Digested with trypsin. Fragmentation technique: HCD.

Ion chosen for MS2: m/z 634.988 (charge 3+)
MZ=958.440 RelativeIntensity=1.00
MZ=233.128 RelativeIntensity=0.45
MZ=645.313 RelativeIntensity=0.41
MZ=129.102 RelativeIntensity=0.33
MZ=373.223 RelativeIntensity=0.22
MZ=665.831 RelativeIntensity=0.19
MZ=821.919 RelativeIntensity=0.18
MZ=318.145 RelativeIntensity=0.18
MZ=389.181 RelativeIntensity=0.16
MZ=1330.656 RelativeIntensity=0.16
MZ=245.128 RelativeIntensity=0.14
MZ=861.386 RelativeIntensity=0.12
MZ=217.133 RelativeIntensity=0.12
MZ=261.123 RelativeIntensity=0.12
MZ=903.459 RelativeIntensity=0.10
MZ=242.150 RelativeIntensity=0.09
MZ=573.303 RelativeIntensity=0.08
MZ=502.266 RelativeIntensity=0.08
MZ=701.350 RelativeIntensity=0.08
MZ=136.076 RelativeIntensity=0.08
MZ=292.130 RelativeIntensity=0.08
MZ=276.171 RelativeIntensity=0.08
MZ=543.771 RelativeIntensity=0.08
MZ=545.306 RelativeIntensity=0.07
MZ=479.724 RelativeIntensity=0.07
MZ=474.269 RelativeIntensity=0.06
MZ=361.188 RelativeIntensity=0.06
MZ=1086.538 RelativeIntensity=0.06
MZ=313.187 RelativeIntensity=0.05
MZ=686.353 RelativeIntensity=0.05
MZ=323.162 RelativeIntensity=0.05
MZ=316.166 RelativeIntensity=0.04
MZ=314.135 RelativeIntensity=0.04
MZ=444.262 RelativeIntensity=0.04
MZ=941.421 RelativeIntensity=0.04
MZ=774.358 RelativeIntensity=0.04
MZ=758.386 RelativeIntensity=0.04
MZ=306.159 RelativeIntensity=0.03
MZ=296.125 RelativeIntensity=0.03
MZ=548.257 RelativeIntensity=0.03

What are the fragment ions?
958.440 y(9) | 233.128 a(2) | 645.313 y(6) | 373.223 PFK internal | 665.831 y(12)^2 | 821.919 y(16)^2 | 318.145 b(3) | 389.181 b(4) | 1330.656 y(12) | 245.128 PF internal | 861.386 y(8) | 217.133 PF-28 internal | 261.123 b(2) | 903.459 y(17)^2 | 242.150 GAL internal | 573.303 b(6) | 502.266 b(5) | 701.350 y(13)^2 | 136.076 Y immonium | 292.130 YGA internal | 276.171 FK internal | 543.771 y(10)^2 | 545.306 a(6) | 479.724 y(9)^2 | 474.269 a(5) | 361.188 a(4) | 1086.538 y(10) | 313.187 KPS internal | 686.353 PFKPSE internal | 323.162 y(6)^2 | 316.166 APF internal | 314.135 PSE internal | 444.262 APFK internal | 941.421 y(9)-17 | 774.358 y(7) | 306.159 y(2) | 296.125 PSE-18 internal | 548.257 y(5)

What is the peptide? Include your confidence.
PYGALAPFKPSEPGANMR
Probability correct: 99%
Alternatives: none in contention

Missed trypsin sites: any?
None.

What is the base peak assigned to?
The ion observed at m/z 958.440 is y(9). It represents the last 9 residues (PSEPGANMR), charge 1+.